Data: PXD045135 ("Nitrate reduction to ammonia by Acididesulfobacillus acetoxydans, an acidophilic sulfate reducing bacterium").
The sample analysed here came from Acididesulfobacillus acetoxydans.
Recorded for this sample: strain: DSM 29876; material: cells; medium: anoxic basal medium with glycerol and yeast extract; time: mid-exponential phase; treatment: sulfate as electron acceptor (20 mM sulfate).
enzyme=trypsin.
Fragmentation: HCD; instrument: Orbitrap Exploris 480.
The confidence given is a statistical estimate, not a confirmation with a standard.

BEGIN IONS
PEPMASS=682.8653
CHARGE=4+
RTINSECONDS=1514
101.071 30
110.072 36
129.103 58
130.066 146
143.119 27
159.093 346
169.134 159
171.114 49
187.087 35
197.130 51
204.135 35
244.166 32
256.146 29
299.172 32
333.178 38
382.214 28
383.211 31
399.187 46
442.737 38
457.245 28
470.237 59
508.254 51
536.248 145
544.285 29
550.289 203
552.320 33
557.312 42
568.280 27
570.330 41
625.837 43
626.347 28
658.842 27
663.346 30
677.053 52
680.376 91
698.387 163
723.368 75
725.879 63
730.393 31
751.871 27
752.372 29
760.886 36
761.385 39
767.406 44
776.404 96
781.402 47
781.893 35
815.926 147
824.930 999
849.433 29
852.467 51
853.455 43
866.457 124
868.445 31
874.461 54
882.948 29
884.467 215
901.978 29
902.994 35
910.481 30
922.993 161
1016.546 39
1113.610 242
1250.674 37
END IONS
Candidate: LGTQGLQWPVPTAEHPGTKFLHEGK - very strong, 99%
Modifications: none
Monoisotopic mass: 2727.4133 Da
Mass error: +6.9 ppm
Intensity explained: 79%
Bonds covered: 15 of 24
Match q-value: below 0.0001
Neutral mass: 2727.432 Da
Order not shown by the fragments: L1-G2, T3-G5, A13-E14, P16-K19, F20-L21, G24-K25
Assignments: 824.930 = y(15)++, 159.093 = imm. W, 1113.610 = y(10)+, 884.467 = b(8)+, 550.289 = y(15)+++, 698.387 = b(7)+, 922.993 = y(17)++, 169.134 = PV-CO internal, 815.926 = y(15)-H2O++, 536.248 = PTAEH internal, 866.457 = b(8)-H2O+, 776.404 = y(14)++, 680.376 = b(7)-H2O+, 725.879 = y(13)++, 470.237 = y(4)+, 129.103 = y(1)-H2O+, 874.461 = y(16)++, 197.130 = PV internal, 171.114 = b(2)+, 399.187 = PTAE internal, 853.455 = y(23)+++, 625.837 = y(11)++, 557.312 = y(10)++, 570.330 = b(6)+, 333.178 = y(3)+, 1250.674 = y(11)+, 110.072 = imm. H, 204.135 = y(2)+, 552.320 = b(6)-H2O+, 244.166 = a(3)+, 299.172 = QGL internal, 383.211 = WPV internal, 730.393 = y(6)+, 101.071 = imm. Q, 382.214 = b(4)-H2O+, 457.245 = b(5)+, 143.119 = a(2)+